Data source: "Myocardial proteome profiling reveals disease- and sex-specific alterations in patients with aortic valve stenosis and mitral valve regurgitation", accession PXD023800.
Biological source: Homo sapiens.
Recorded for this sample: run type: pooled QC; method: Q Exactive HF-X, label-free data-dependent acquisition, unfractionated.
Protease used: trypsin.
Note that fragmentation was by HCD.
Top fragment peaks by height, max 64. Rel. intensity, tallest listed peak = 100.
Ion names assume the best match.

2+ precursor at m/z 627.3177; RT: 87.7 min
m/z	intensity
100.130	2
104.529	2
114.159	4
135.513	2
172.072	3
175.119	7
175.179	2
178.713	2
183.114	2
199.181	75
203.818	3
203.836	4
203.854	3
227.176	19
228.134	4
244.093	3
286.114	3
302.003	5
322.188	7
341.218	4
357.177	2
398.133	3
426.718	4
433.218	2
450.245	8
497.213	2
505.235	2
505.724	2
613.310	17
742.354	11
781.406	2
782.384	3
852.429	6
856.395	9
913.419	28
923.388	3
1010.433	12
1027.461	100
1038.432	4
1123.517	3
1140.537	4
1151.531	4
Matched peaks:
175.119 y1 +R
322.188 y2 +F
450.245 y3 +Q
613.310 y4 +Y
742.354 y5 +E
856.395 y6 +N
913.419 y7 +G
1027.461 y8 +N
1140.537 y9 +I
227.176 b2 +LI
341.218 b3 +N
433.218 y3-NH3
1010.433 y8-NH3
505.724 y8-NH3 2+
1123.517 y9-NH3
199.181 a2
172.072 internal NG
228.134 internal IN
244.093 internal NE
286.114 internal NGN
Sequences that fit:
  LINGNEYQFR	confident
Modifications: none; Theoretical neutral mass: 1252.6200 Da; Mass error: +0.6 ppm; Share of listed intensity explained: 83%; From protein: Titin (TTN, Q8WZ42); Taxon: Homo sapiens; Measured neutral mass: 1252.621 Da; Stretches of unproven order: none